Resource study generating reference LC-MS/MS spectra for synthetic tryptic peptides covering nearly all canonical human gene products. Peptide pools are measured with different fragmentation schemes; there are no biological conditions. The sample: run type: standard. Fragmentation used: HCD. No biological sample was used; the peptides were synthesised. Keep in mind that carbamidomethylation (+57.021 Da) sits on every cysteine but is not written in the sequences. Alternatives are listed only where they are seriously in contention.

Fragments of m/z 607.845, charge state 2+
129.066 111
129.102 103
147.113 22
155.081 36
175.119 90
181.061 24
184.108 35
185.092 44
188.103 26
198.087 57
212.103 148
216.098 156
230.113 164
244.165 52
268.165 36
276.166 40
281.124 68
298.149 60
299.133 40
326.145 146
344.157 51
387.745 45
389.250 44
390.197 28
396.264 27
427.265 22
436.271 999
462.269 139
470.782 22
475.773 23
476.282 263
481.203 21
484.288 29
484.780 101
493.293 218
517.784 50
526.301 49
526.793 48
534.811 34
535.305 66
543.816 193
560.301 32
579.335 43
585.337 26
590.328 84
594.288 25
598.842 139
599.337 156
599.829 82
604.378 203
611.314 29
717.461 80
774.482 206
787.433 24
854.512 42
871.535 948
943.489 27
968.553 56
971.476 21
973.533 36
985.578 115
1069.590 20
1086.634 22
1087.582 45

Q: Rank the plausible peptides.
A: GATNPGLKSLTR
How sure: confident

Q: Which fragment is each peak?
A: 175.119 is y1, 276.166 is y2, 389.250 is y3, 476.282 is y4, 604.378 is y5, 717.461 is y6, 774.482 is y7, 387.745 is y7²⁺, 871.535 is y8, 436.271 is y8²⁺, 985.578 is y9, 493.293 is y9²⁺, 1086.634 is y10, 543.816 is y10²⁺, 579.335 is y11²⁺, 129.066 is b2, 230.113 is b3, 344.157 is b4, 611.314 is b7, 854.512 is y8-NH3, 427.265 is y8-H2O²⁺, 968.553 is y9-NH3, 484.288 is y9-H2O²⁺, 484.780 is y9-NH3²⁺, 1069.590 is y10-NH3, 534.811 is y10-H2O²⁺, 535.305 is y10-NH3²⁺, 212.103 is b3-H2O, 326.145 is b4-H2O, 481.203 is b6-NH3, 594.288 is b7-NH3, 598.842 is precursor-H2O²⁺, 599.337 is precursor-NH3²⁺, 155.081 is internal PG, 188.103 is internal TN-CO, 198.087 is internal TN-H2O, 216.098 is internal TN, 268.165 is internal PGL